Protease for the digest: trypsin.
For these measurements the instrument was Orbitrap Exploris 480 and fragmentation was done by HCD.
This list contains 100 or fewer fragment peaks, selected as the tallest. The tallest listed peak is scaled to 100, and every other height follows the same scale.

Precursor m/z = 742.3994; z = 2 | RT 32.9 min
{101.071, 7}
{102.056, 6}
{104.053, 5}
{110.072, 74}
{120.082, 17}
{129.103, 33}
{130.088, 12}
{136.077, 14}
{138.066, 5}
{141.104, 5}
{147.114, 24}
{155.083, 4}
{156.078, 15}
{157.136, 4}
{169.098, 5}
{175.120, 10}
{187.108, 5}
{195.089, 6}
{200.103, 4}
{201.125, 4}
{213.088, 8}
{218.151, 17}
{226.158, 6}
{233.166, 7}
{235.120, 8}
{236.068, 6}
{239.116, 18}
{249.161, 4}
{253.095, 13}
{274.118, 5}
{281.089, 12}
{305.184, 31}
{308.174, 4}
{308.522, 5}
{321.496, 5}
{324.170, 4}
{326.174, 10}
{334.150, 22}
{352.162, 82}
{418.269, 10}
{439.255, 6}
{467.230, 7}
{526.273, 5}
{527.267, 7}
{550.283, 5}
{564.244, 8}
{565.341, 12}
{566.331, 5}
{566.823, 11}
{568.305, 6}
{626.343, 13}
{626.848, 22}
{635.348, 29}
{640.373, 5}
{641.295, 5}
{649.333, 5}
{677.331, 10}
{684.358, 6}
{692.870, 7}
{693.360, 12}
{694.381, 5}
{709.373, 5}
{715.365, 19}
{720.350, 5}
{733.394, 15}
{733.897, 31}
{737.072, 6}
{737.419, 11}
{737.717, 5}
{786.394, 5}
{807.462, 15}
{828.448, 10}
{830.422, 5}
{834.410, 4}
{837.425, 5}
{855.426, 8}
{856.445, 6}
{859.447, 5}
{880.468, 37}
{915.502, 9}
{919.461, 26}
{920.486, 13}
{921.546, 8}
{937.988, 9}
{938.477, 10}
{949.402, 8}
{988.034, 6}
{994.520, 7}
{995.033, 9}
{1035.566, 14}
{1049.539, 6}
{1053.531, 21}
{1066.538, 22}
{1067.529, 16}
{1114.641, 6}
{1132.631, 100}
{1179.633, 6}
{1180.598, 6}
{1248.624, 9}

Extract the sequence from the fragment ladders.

In neutral form, the 2+ precursor at m/z 742.3994 has a mass of 1482.784 Da.

y fragments, read from the C-terminus, starting with one water and one proton (19.018):
y1 147.114: +128.096 = K
y2 218.151: +71.037 = A
y3 305.184: +87.033 = S
y4 418.269: +113.085 = L/I
y5 565.341: +147.072 = F
y6 694.381: +129.040 = E
y7 807.462: +113.081 = L/I
y9 1035.566: +228.104 = a gap (could be D + L/I, or E + V, or M + P, or N + N, in either order)
y10 1132.631: +97.065 = P
Interval from the last y ion to the full peptide (MH+): 351.16 = a gap, not read here

b ions read from the N-terminal end; the starting point is a proton (1.007):
b(n) 352.162: +351.155 = a gap, not read here
b(n) 564.244: +212.082 = a gap (could be D + P, in either order)
b(n) 677.331: +113.087 = L/I
b(n) 919.461: +242.130 = a gap (could be E + L/I, or K + N, in either order)
b(n) 1066.538: +147.077 = F
b(n) 1179.633: +113.095 = L/I
The last b ion falls 286.15 short of MH+ minus water, which corresponds to a gap, not read here

From b 564.244, y 1035.566 and the neutral mass: 115.01 = D

Together the steps give (351.155 Da)PDLLEFLSAK, with each open stretch written as its mass. I and L are not distinguished.

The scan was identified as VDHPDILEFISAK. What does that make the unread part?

351.155: VDH, 351.154 by calculation
Peptide mass: 1482.772 Da (calculated).

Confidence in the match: 99%
Fragment ions: 147.114 is y1 +K, 218.151 is y2 +A, 305.184 is y3 +S, 418.269 is y4 +I, 565.341 is y5 +F, 694.381 is y6 +E, 807.462 is y7 +L, 1035.566 is y9 +DI, 1132.631 is y10 +P, 566.823 is y10^2+, 635.348 is y11^2+ +H, 692.870 is y12^2+ +D, 352.162 is b3 +VDH, 564.244 is b5 +PD, 677.331 is b6 +I, 919.461 is b8 +LE, 1066.538 is b9 +F, 1179.633 is b10 +I, 129.103 is y1-H2O, 130.088 is y1-NH3, 201.125 is y2-NH3, 1114.641 is y10-H2O, 626.343 is y11-H2O^2+, 626.848 is y11-NH3^2+, 684.358 is y12-NH3^2+, 334.150 is b3-H2O, 1248.624 is b11-H2O, 187.108 is a2, 324.170 is a3, 649.333 is a6, 733.394 is p-H2O^2+, 733.897 is p-NH3^2+, 213.088 is PD internal, 235.120 is HP internal, 253.095 is DH internal, 326.174 is PDI internal, 439.255 is PDIL internal, 568.305 is PDILE internal, 715.365 is PDILEF internal, 102.056 is immonium E, 110.072 is immonium H, 120.082 is immonium F